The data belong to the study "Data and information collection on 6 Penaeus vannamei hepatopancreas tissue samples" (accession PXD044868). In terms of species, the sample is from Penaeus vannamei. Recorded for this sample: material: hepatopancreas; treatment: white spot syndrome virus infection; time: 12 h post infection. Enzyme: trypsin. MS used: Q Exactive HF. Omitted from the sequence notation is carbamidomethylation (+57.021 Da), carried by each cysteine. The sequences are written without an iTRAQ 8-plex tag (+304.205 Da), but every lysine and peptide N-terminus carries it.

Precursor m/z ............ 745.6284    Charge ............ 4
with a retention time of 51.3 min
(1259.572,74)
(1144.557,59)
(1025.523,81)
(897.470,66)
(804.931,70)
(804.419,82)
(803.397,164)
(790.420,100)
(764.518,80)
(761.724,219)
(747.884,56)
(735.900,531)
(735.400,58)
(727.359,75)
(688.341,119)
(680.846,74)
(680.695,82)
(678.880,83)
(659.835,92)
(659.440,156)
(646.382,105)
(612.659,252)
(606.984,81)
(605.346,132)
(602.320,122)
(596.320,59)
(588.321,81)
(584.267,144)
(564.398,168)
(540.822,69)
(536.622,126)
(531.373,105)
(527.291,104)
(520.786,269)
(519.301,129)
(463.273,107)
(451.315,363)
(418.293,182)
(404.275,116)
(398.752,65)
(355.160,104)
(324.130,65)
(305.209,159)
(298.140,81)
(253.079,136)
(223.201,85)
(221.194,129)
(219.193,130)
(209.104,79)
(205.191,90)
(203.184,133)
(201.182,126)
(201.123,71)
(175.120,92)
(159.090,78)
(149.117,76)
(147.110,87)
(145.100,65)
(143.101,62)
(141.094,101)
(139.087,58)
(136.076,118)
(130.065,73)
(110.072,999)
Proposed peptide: VDKEEFNHLDFGWGIHADEL (prob. 99%)
Modifications: only the fixed ones
Chemical formula: C122[13C]14H199N33[15N]2O40
Calculated monoisotopic mass: 2978.5024 Da
Bond coverage: 12 of 19
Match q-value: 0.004
Neutral mass: 2978.484 Da
Stretches of unproven order: K3-E4, F11-G12, W13-G14, H16-L20
Explained peaks: 584.267 (y5) | 1144.557 (y10) | 1259.572 (y11) | 404.275 (b1) | 519.301 (b2) | 540.822 (b4(2+)) | 605.346 (b5(2+)) | 678.880 (b6(2+)) | 735.900 (b7(2+)) | 804.419 (b8(2+)) | 536.622 (b8(3+)) | 612.659 (b10(3+)) | 680.695 (b12(3+)) | 761.724 (b14(3+)) | 324.130 (int HAD) | 110.072 (immonium H) | 159.090 (immonium W) | 305.209 (intact tag)